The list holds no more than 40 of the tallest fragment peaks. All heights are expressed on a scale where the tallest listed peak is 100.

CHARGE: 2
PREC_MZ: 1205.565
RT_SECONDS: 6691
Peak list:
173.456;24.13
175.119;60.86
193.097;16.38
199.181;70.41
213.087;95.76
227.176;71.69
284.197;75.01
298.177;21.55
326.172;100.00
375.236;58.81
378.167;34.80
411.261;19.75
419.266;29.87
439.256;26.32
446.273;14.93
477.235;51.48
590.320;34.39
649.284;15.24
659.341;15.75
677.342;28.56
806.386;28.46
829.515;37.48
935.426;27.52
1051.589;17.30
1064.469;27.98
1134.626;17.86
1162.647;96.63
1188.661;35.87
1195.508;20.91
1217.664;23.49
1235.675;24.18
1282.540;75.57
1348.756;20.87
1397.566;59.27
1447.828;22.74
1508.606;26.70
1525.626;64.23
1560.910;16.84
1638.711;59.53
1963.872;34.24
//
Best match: LLGYPDIIQDSMEEEC[Carbamidomethyl]AAVTR
Probability: 99%
Chemical formula: C102H164N26O37S2
Share of listed intensity explained: 65%
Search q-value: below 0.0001
From protein: DUF1963 domain-containing protein (HMPREF0397_0534, D5RBE9)
Protein positions: 196-216
Residues whose order the peaks leave open: P5-D6, C16-A17, V19-T20
Peak identities: y1 = 175.119 | y3 = 375.236 | y4 = 446.273 | y6 = 677.342 | y7 = 806.386 | y8 = 935.426 | y9 = 1064.469 | y10 = 1195.508 | y11 = 1282.540 | y12 = 1397.566 | y13 = 1525.626 | y14 = 1638.711 | y17 = 1963.872 | b2 = 227.176 | b3 = 284.197 | b6 = 659.341 | y13-NH3 = 1508.606 | a2 = 199.181 | int. PD = 213.087 | int. PDI = 326.172 | int. PDII = 439.256

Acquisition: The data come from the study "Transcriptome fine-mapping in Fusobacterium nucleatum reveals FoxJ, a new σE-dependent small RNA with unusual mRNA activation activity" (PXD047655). The material is from Fusobacterium nucleatum subsp. nucleatum ATCC 23726. Conditions of this sample: strain: ATCC 23726; material: cells; genome: NZ_CP028109.1. Protease used: trypsin. Which instrument and fragmentation? Orbitrap Fusion and HCD.